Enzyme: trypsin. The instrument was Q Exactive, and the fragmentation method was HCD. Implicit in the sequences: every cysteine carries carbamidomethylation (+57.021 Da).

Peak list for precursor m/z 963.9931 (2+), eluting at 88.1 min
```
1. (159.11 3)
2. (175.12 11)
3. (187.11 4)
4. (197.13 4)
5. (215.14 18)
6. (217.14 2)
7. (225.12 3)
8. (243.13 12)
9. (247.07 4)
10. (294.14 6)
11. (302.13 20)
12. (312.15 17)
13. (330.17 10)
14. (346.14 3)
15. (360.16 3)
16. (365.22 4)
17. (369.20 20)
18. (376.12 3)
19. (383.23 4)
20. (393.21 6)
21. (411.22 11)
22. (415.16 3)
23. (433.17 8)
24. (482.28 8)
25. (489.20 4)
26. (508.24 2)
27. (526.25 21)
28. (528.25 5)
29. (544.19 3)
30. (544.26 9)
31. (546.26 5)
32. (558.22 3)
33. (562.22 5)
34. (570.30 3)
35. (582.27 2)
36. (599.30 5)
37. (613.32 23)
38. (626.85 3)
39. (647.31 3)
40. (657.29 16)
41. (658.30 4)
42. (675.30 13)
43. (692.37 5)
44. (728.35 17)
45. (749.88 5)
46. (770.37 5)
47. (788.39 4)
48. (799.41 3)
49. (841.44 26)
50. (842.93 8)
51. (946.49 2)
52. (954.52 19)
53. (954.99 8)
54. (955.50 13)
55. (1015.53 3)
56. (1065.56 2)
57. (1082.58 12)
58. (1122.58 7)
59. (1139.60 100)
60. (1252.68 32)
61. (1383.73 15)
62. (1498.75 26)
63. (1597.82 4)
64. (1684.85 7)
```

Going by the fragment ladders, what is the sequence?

Precursor: m/z 963.9931; charge: 2+; neutral mass: 1925.972 Da.

y series, C-terminal end first, starting from the mass of water plus a proton (19.018):
y1 175.12: +156.10 = R
y3 369.20: +194.08 = a gap consistent with G + H
y4 482.28: +113.08 = L/I
y5 613.32: +131.04 = M
y6 728.35: +115.03 = D
y7 841.44: +113.09 = L/I
y8 954.52: +113.08 = L/I
y9 1082.58: +128.06 = Q
y10 1139.60: +57.02 = G
y11 1252.68: +113.08 = L/I
y12 1383.73: +131.05 = M
y13 1498.75: +115.02 = D
y14 1597.82: +99.07 = V
y15 1684.85: +87.03 = S
Mass difference, last y ion to MH+: 242.13 = a gap consistent with E + L/I, or K + N

b series, N-terminal end first, starting from the mass of a proton (1.007):
b2 243.13: +242.12 = a gap consistent with E + L/I, or K + N
b3 330.17: +87.04 = S
b5 544.26: +214.09 = a gap consistent with D + V
b6 675.30: +131.04 = M
b7 788.39: +113.09 = L/I

Reading, N- to C-terminus: <242.12>SVDMLGQLLDML<194.08>R (unresolved stretches are given as masses). Any L could be I.

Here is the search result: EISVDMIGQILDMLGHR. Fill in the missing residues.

242.12 = EI (calculated 242.127)
194.08 = GH (calculated 194.080)
Calculated mass 1925.970 Da; observed 1925.972 Da.

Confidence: 99%
Labelled peaks: 1139.60 is y_10 | 1252.68 is y_11 | 1498.75 is y_13 | 841.44 is y_7 | 613.32 is y_5 | 526.25 is b_5-H2O | 302.13 is int. SVD | 369.20 is y_3 | 954.52 is y_8 | 215.14 is a_2 | 728.35 is y_6 | 657.29 is b_6-H2O | 1383.73 is y_12 | 675.30 is b_6 | 243.13 is b_2 | 1082.58 is y_9 | 175.12 is y_1 | 411.22 is b_4-H2O | 330.17 is b_3 | 544.26 is b_5 | 482.28 is y_4 | 842.93 is y_15 2+ | 954.99 is parent-H2O 2+ | 433.17 is int. SVDM | 1122.58 is y_10-NH3 | 1684.85 is y_15 | 692.37 is y_12 2+ | 770.37 is b_7-H2O | 749.88 is y_13 2+ | 247.07 is int. DM | 187.11 is int. SV | 788.39 is b_7 | 1597.82 is y_14 | 799.41 is y_14 2+ | 225.12 is b_2-H2O | 159.11 is int. SV-CO | 570.30 is y_10 2+ | 626.85 is y_11 2+ | 346.14 is int. VDM | 360.16 is int. DMI | 647.31 is a_6 | 1065.56 is y_9-NH3